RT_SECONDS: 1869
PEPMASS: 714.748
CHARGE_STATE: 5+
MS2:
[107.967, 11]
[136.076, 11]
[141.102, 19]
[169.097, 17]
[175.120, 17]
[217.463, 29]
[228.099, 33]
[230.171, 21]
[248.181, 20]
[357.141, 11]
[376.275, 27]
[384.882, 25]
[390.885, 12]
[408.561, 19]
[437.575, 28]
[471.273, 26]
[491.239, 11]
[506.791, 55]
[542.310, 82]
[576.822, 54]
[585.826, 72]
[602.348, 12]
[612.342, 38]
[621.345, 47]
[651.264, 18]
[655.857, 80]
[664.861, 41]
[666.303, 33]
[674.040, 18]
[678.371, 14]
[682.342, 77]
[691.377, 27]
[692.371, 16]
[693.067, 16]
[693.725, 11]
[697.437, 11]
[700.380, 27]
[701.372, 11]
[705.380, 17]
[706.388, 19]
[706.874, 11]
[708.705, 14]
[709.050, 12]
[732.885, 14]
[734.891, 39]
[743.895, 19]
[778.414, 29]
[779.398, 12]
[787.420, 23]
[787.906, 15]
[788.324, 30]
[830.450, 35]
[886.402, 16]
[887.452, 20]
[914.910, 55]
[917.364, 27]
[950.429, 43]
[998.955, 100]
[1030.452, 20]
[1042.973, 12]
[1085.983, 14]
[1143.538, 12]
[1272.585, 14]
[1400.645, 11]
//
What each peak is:
y1 +R: 175.120
y4 +GVC[+57.0215]: 491.239
y6 +HC[+57.0215]: 788.324
y8 +LE: 1030.452
y9 +L: 1143.538
y10 +E: 1272.585
y11 +Q: 1400.645
y16^2+: 886.402
y17^2+ +G: 914.910
y18^2+ +A: 950.429
y19^2+ +P: 998.955
y19^3+: 666.303
y21^2+ +SS: 1085.983
b8^2+: 471.273
b9^2+ +A: 506.791
b10^2+ +A: 542.310
b11^2+ +S: 585.826
b12^2+ +A: 621.345
b13^2+ +S: 664.861
b14^2+ +A: 700.380
b15^2+ +S: 743.895
b16^2+ +S: 787.420
b11-H2O^2+: 576.822
b12-H2O^2+: 612.342
b13-H2O^2+: 655.857
b14-H2O^2+: 691.377
b15-H2O^2+: 734.891
b16-H2O^2+: 778.414
int PA-CO: 141.102
int PA: 169.097
whole tag: 230.171
Likeliest peptide: [+229.1629]-RPAASSAAAASASASSPAGGGGEAQELLEHC[+57.0215]GVC[+57.0215]R
Confidence: confident, 98%
Modified residues: a TMT 6/10/11-plex tag on the N-terminus, carbamidomethylation on C31 and carbamidomethylation on C34
Explained intensity: 63%
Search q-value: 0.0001
Source protein: Transcription intermediary factor 1-beta (Trim28, O08629)
Organism: Rattus norvegicus
Measured neutral mass: 3568.704 Da
Order not shown by the fragments: R1-A8, G20-A24, L28-E29, H30-C31, G32-C34

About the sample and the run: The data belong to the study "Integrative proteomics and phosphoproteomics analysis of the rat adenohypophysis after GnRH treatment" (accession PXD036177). Sample source (organism): Rattus norvegicus. Sample details: material: adenohypophysis; multiplexed conditions: negative control and GnRH (gonadorelin) treated. The protease here was trypsin. The spectra come from Q Exactive HF, and fragmentation was by HCD.